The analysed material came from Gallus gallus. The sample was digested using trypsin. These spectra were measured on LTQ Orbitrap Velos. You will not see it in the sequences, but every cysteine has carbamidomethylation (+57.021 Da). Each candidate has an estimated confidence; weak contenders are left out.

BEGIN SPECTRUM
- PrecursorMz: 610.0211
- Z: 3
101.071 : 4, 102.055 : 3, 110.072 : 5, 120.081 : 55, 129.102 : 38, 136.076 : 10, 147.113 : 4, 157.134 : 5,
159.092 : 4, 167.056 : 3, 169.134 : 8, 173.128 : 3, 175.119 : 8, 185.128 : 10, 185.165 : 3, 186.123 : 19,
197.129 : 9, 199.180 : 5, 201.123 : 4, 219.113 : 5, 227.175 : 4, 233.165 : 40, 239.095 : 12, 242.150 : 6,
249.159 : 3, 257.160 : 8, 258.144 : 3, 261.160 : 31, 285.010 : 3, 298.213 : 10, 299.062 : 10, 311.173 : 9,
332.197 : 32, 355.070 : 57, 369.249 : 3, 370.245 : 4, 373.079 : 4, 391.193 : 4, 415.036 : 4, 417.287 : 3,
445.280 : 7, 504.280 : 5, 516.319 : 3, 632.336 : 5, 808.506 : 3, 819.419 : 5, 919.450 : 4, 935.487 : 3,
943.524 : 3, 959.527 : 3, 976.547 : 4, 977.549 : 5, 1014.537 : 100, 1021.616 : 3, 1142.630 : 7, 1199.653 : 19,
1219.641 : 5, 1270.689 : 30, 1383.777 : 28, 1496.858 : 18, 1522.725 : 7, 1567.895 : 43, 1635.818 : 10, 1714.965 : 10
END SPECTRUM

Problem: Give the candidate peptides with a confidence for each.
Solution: IFALLAGKPVWQLSER [99%]

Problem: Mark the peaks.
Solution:
101.071,imm. Q
102.055,imm. E
120.081,imm. F
157.134,internal-AL-28
159.092,imm. W
169.134,internal-PV-28
173.128,internal-LS-28
175.119,y1
185.128,internal-AL
186.123,internal-GK
197.129,internal-PV
199.180,internal-LL-28
201.123,internal-LS
219.113,internal-FA
227.175,internal-LL
233.165,a2
242.150,internal-QL
257.160,internal-AGK
261.160,b2
298.213,internal-ALL
332.197,b3
369.249,internal-ALLA
370.245,internal-LAGK
391.193,y3
417.287,a4
445.280,b4
504.280,y4
632.336,y5
1014.537,y8
1142.630,y9
1199.653,y10
1270.689,y11
1383.777,y12
1496.858,y13
1567.895,y14
1714.965,y15

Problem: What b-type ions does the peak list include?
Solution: b2, b3 and b4.